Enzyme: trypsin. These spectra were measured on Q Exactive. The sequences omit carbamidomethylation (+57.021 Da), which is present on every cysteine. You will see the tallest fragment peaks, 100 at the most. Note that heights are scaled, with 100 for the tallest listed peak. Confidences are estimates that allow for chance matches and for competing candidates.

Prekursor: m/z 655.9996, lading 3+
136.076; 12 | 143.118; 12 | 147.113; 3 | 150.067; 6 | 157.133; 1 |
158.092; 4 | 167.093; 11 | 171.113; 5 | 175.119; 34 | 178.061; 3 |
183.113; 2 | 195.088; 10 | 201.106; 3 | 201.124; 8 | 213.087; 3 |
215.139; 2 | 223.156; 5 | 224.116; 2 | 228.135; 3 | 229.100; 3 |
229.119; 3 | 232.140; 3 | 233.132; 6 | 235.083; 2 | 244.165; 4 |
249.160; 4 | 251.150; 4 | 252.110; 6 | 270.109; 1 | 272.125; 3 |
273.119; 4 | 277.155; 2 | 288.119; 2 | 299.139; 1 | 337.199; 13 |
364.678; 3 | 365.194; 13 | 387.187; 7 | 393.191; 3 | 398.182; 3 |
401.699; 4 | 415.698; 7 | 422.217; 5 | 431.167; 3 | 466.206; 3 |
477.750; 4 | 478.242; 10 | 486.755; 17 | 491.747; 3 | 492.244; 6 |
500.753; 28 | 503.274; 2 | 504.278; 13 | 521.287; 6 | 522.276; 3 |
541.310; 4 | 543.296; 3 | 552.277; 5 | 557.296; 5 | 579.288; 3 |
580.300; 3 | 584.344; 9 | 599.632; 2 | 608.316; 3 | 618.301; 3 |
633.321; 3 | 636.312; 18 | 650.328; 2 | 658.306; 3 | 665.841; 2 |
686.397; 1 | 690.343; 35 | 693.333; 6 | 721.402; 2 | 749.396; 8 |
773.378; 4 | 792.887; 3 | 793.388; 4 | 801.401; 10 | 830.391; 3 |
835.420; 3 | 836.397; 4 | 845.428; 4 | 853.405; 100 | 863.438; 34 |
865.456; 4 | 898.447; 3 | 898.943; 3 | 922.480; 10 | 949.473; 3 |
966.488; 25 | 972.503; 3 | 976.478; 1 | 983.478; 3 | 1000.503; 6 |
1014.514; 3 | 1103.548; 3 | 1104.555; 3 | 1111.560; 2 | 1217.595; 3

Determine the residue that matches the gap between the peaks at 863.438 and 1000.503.
The residue matching the gap of 137.065 is histidine (H), residue mass 137.059.

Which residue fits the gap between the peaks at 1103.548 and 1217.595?
Taking the difference yields 114.047, in agreement with asparagine (N), residue mass 114.043.

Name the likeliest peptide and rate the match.
GLGHGVDLNHIYGETLDR
Estimated confidence: very strong, 99%
Alternative assignments: none close

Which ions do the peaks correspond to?
Imm-Y 136.076, a2 143.118, y1-NH3 158.092, int. GH-CO 167.093, b2 171.113, y1 175.119, int. GH 195.088, int. DL-CO 201.124, int. TL 215.139, int. HI-CO 223.156, int. NH-CO 224.116, b3 228.135, int. DL 229.119, int. IY-CO 249.160, int. HI 251.150, int. NH 252.110, int. GET-H2O 270.109, int. GVD 272.125, y2-NH3 273.119, int. IY 277.155, int. GET 288.119, a4 337.199, b4 365.194, b5 422.217, b10-H2O++ 491.747, b10-NH3++ 492.244, b10++ 500.753, b6-H2O 503.274, y4 504.278, b6 521.287, y9++ 552.277, b11++ 557.296, a7 608.316, b7-H2O 618.301, y5 633.321, b7 636.312, precursor-NH3+++ 650.328, y11++ 665.841, y6 690.343, a8 721.402, b8 749.396, b15-H2O++ 773.378, y14-NH3++ 792.887, y14-NH3++ iso1 793.388, y14++ 801.401, b9-H2O 845.428, y7 853.405, b9 863.438, y16++ 898.447, y16++ iso1 898.943, y8-NH3 949.473, y8 966.488, a10 972.503, b10-NH3 983.478, b10 1000.503, y9 1103.548, y9 iso1 1104.555, y10 1217.595

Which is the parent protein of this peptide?
Prostaglandin G/H synthase 2 (Ptgs2, Q05769), residues 209 to 226.

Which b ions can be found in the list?
b2, b3, b4, b5, b6, b7, b8, b9, b10 and b11.